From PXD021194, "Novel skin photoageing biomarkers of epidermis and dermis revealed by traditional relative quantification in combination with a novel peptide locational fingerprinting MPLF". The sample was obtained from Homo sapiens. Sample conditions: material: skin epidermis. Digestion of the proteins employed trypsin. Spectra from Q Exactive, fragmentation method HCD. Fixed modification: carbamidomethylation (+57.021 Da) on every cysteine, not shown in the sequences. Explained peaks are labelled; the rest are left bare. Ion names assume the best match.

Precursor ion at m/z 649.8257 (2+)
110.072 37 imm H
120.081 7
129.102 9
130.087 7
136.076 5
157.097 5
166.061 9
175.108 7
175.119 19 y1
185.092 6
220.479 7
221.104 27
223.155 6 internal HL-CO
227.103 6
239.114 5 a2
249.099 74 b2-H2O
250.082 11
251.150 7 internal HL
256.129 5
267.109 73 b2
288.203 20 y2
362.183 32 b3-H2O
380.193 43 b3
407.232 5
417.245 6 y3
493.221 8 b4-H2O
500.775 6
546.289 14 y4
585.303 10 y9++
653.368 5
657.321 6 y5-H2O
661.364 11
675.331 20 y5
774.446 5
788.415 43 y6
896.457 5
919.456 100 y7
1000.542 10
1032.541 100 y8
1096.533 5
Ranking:
* EHLMLEEELR: almost certain
Elemental formula: C55H91N15O19S | Calculated mass: 1297.6336 Da | Intensity explained: 79% | Bond coverage: 9 of 9 | Protein match: Desmoplakin (DSP, P15924) | Residues: 1716-1725 | Measured neutral mass: 1297.637 Da | Residues the ladder does not order: none
Looks chimeric with: TTAENEFVM[Oxidation]LK/2 at m/z 649.82, with y3 at 407.232, y5 at 653.368, y7 at 896.457, y9 at 1096.533